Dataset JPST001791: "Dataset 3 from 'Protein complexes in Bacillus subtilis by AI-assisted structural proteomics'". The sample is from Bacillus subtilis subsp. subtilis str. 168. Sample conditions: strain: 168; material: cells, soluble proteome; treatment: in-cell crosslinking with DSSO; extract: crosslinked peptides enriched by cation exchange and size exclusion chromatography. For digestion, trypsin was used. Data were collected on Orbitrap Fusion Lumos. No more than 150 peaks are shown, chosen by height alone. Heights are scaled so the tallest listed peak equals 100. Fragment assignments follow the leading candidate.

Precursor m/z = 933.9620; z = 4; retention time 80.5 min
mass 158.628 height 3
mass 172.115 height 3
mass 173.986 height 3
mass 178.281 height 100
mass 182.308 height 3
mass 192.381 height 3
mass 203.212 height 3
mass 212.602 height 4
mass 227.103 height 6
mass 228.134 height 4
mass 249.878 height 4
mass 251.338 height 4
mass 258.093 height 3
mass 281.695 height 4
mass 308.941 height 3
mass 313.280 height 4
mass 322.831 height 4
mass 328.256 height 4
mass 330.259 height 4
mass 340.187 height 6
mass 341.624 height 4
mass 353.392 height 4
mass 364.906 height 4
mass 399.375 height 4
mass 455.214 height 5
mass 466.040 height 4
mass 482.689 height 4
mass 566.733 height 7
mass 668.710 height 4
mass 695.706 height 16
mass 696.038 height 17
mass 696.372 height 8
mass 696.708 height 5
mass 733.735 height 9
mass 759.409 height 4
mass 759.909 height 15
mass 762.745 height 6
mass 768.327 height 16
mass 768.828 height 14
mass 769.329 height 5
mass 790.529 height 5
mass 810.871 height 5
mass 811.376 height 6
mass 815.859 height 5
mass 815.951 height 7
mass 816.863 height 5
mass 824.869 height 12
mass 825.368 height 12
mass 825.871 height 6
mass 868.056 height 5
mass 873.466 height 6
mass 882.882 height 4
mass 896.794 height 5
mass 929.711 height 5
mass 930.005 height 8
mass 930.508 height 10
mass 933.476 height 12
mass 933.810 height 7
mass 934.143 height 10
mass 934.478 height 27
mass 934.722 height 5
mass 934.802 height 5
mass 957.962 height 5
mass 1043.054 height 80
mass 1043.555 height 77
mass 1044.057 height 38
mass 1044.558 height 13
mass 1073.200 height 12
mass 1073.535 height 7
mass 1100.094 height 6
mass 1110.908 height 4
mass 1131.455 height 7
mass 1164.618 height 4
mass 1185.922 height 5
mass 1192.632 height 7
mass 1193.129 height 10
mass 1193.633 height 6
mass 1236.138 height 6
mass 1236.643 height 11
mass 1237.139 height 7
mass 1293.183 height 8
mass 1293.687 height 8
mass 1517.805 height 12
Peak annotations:
y13 1517.805
y13²⁺ 759.409
y14²⁺ 815.951
y15²⁺ 873.466
y16²⁺ 930.005
y18²⁺ 1043.054
y18³⁺ 695.706
y22²⁺ 1236.138
b13²⁺ 768.327
b14²⁺ 824.869
b9-H2O 1131.455
b14-H2O²⁺ 815.859
prec-NH3⁴⁺ 929.711
int ELP 340.187
int PELD 455.214
y18³⁺ 13C 696.038
y18³⁺ 13C2 696.372
y18³⁺ 13C3 696.708
b13²⁺ 13C 768.828
b13²⁺ 13C2 769.329
b14²⁺ 13C 825.368
b14²⁺ 13C2 825.871
y16²⁺ 13C 930.508
y18²⁺ 13C 1043.555
y18²⁺ 13C2 1044.057
y18²⁺ 13C3 1044.558
y22²⁺ 13C 1236.643
y22²⁺ 13C2 1237.139
Putative peptide: EHEAYWM[Oxidation]SVLSGELPELDLPLDYARPPVQSFK
Probability: 90%
Other possibilities: none
Monoisotopic mass: 3731.8181 Da | Bond coverage: 7 of 31 | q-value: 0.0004 | Source protein: Surfactin synthase subunit 2 (srfAB, Q04747) | Neutral mass: 3731.819 Da | Residues the ladder does not order: E1-L10, S11-E13, P15-E16, P20-K32